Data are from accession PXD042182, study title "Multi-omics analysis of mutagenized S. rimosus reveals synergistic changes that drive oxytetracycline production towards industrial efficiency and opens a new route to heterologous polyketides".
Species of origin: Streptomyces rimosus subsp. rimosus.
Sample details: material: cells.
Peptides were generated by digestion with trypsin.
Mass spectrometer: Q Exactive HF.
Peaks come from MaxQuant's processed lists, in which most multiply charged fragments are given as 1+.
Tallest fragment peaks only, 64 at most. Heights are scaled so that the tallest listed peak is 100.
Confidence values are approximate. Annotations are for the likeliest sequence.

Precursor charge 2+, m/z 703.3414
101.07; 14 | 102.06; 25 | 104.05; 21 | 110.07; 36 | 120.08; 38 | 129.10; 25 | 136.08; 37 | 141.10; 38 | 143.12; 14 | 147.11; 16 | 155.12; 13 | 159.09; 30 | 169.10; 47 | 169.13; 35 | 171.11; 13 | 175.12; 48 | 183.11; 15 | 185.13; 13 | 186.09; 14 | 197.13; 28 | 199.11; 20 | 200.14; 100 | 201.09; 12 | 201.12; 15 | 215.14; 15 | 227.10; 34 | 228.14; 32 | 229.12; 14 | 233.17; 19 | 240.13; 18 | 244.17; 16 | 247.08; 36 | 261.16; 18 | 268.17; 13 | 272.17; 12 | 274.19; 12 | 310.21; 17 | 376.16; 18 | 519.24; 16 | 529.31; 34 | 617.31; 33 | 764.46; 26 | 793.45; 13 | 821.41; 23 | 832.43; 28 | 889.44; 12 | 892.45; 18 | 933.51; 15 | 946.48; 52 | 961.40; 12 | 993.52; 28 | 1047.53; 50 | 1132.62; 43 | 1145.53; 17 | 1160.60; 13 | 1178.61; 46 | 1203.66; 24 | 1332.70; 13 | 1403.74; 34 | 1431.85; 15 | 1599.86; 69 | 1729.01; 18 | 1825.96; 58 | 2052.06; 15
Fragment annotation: immonium M 104.05, immonium F 120.08, y1 175.12, a2 233.17, b2 261.16, y5 617.31, y10 1145.53
Possible identities:
1. LFALDNDPDVMR: 90%
Share of listed intensity explained: 12%
Backbone bonds with an ion: 3 of 11
Protein: Ribosomal N-acetyltransferase YdaF (ydaF3, A0ABY3Z110)
Organism: Streptomyces rimosus
Measured neutral mass: 1404.668 Da